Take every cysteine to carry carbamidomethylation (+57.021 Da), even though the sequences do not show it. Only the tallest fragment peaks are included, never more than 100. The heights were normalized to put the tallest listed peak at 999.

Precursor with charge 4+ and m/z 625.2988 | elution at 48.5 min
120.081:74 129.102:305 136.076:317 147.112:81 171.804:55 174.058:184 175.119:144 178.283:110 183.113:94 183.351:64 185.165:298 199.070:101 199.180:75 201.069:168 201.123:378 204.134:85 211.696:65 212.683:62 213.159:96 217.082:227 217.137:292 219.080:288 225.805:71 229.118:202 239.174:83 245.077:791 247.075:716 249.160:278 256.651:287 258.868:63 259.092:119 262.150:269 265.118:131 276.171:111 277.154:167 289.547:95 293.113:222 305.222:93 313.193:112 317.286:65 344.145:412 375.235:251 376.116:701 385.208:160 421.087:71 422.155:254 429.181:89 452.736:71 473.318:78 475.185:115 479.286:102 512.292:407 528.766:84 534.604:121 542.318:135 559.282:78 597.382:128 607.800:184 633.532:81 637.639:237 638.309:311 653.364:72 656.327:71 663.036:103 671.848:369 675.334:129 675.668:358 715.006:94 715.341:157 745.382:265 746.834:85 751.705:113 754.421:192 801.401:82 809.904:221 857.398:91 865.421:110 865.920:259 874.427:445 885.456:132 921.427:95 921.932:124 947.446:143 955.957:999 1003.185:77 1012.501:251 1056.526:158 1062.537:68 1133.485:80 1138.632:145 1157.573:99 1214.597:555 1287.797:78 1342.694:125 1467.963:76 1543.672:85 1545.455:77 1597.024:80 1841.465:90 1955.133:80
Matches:
- MDEVIYEEFKGTGNMELHLSR: confident, 99%
Formula: C108H168N28O36S2
Error: +1.7 ppm
Matched intensity: 68%
Cleavages seen: 18 of 20
From protein: Transcription termination factor Rho (rho, P0AG32)
Protein's organism: Escherichia coli
Observed mass: 2497.166 Da
Residues the ladder does not order: M1-D2, G13-N14
Fragment assignments: 175.119 y1 +R, 262.150 y2 +S, 375.235 y3 +L, 512.292 y4 +H, 256.651 y4^2, 313.193 y5^2 +L, 754.421 y6 +E, 885.456 y7 +M, 1056.526 y9 +GN, 528.766 y9^2, 1157.573 y10 +T, 1214.597 y11 +G, 607.800 y11^2, 1342.694 y12 +K, 671.848 y12^2, 745.382 y13^2 +F, 809.904 y14^2 +E, 874.427 y15^2 +E, 955.957 y16^2 +Y, 637.639 y16^3, 1012.501 y17^2 +I, 675.334 y17^3, 247.075 b2 +MD, 376.116 b3 +E, 475.185 b4 +V, 865.421 y15-H2O^2, 865.920 y15-NH3^2, 947.446 y16-NH3^2, 219.080 a2, 183.113 LS-H2O internal, 185.165 VI-CO internal, 201.123 LS internal, 213.159 VI internal, 217.082 DE-CO internal, 229.118 EV internal, 245.077 DE internal, 249.160 IY-CO internal, 259.092 EE internal, 265.118 YE-CO internal, 276.171 FK internal, 277.154 IY internal, 293.113 YE internal, 344.145 DEV internal, 422.155 YEE internal, 120.081 F immonium, 136.076 Y immonium

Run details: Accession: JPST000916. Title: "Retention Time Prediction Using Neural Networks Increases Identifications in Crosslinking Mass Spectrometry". The sample material stems from Escherichia coli. The sample: material: Fanconi anaemia monoubiquitin ligase complex; extract: SCX fractionation; fraction: SCX 17. The peptides result from digestion with trypsin. Recorded on Q Exactive.